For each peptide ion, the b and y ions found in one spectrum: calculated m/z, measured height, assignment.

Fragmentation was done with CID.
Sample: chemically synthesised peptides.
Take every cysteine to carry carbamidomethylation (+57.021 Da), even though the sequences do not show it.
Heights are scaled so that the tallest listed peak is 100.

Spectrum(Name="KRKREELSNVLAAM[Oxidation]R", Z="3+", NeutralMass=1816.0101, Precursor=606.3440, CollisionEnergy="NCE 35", MZ=[414.246, 571.325, 577.313, 677.402, 712.920, 748.439, 790.424, 821.956], rel=[50, 100, 50, 50, 50, 100, 100, 50], ann=["b6²⁺", "b9²⁺", "y5", "b11²⁺", "b12²⁺", "b13²⁺", "y7", "b14²⁺"])

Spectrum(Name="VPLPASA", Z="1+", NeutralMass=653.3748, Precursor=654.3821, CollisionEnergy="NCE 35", MZ=[248.124, 310.213, 345.177, 407.265, 458.261, 478.302, 555.314, 565.334], rel=[1, 5, 100, 3, 22, 14, 17, 14], ann=["y3", "b3", "y4", "b4", "y5", "b5", "y6", "b6"])

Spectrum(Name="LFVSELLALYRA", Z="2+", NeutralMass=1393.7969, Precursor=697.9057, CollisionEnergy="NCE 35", MZ=[246.156, 261.160, 409.219, 410.258, 522.303, 576.303, 593.341, 653.382, 689.387, 706.425, 802.471, 819.509, 873.508, 986.592, 1035.583, 1134.652, 1149.655], rel=[2, 1, 7, 1, 6, 1, 7, 100, 2, 3, 6, 2, 6, 7, 2, 2, 4], ann=["y2", "b2", "y3", "y7²⁺", "y4", "b5", "y5", "b11²⁺", "b6", "y6", "b7", "y7", "b8", "b9", "y9", "y10", "b10"])

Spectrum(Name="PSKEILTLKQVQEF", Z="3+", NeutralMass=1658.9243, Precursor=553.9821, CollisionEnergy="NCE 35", MZ=[166.086, 278.160, 295.129, 334.703, 423.187, 442.230, 496.774, 505.816, 522.256, 619.379, 650.314, 668.398, 674.380, 683.409, 738.427, 747.930, 769.445, 778.409, 781.943], rel=[4, 1, 2, 1, 2, 2, 1, 2, 1, 7, 2, 2, 3, 39, 4, 100, 1, 1, 2], ann=["y1", "b5²⁺", "y2", "b6²⁺", "y3", "b4", "y8²⁺", "b9²⁺", "y4", "b11²⁺", "y5", "b6", "y11²⁺", "b12²⁺", "y12²⁺", "b13²⁺", "b7", "y6", "y13²⁺"])

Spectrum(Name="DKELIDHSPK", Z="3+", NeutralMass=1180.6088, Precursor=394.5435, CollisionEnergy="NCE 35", MZ=[147.113, 234.632, 243.632, 244.129, 292.145, 300.174, 331.198, 348.687, 357.687, 373.172, 405.229, 426.217, 468.257, 469.751, 486.256, 518.259, 533.798, 583.283, 599.340, 696.367, 714.367], rel=[7, 52, 6, 17, 19, 2, 31, 7, 13, 24, 22, 19, 33, 100, 37, 17, 20, 44, 9, 7, 11], ann=["y1", "y4²⁺", "b4²⁺", "b2", "y5²⁺", "b5²⁺", "y3", "y6²⁺", "b6²⁺", "b3", "y7²⁺", "b7²⁺", "y4", "y8²⁺", "b4", "b9²⁺", "y9²⁺", "y5", "b5", "y6", "b6"])